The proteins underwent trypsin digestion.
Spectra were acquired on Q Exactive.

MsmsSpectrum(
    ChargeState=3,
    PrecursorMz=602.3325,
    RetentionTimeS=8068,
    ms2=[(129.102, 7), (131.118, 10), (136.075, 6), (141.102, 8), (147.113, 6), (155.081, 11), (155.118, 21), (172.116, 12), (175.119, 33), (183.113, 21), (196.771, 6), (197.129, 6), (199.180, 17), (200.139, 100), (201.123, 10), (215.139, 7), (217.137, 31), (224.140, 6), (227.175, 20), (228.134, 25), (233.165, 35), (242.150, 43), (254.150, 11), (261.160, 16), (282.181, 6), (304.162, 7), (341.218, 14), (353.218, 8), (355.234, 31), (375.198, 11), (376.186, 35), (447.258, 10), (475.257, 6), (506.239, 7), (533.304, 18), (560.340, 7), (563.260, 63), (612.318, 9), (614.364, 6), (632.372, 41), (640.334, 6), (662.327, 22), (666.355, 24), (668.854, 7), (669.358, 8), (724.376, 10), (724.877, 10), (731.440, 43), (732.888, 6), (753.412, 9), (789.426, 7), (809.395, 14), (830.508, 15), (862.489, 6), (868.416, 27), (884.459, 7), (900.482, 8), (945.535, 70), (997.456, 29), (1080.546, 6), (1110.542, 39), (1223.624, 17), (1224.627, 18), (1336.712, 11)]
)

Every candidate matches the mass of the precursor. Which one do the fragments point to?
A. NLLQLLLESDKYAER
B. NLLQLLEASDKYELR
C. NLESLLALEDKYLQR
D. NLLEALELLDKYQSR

NLLQLLLESDKYAER, candidate A. Per candidate, the matched b and y ions number 15 for A, 10 for B, 3 for C and 5 for D.

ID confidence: 99%
Annotated peaks: 136.075 (imm(Y)), 175.119 (y1), 200.139 (a2), 228.134 (b2), 304.162 (y2), 341.218 (b3), 355.234 (int(LLQ)), 375.198 (y3), 612.318 (y10++), 666.355 (y5), 668.854 (y11++), 669.358 (y11++ isotope), 724.376 (y12-NH3++), 724.877 (y12-NH3++ isotope), 732.888 (y12++), 789.426 (y13++), 868.416 (y7), 997.456 (y8), 1110.542 (y9), 1223.624 (y10), 1224.627 (y10 isotope), 1336.712 (y11)